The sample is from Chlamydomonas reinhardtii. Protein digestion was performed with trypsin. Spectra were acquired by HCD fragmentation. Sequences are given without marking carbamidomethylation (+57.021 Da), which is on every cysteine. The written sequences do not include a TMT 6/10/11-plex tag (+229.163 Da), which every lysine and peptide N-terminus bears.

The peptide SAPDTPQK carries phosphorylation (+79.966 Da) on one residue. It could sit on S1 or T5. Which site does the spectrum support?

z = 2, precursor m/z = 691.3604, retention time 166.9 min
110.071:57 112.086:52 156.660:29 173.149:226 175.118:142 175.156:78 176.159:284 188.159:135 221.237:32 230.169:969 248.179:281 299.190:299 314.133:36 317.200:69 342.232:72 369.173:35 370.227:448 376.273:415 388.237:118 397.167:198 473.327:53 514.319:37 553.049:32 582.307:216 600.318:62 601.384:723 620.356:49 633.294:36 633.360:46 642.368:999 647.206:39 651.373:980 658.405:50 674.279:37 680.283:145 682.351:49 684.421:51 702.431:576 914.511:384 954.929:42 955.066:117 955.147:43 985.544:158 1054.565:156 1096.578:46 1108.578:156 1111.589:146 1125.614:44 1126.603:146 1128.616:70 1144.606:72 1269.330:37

Localized to S1: S[+79.9663]APDTPQK. The evidence from b1 at 397.167, y4 at 702.431 and y6 at 914.511 fits S1 and not T5.

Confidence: 0.99
Fragment annotation: prec-H3PO4 2+ at 642.368 | tag ion at 230.169 | y3 at 601.384 | y4 at 702.431 | b2-H3PO4 at 370.227 | y1 at 376.273 | y6 at 914.511 | b4-H3PO4 at 582.307 | b1 at 397.167 | y7 at 985.544 | b4 at 680.283 | y4-H2O at 684.421 | prec-H2O 2+ at 682.351 | internal PDT at 314.133 | a1 at 369.173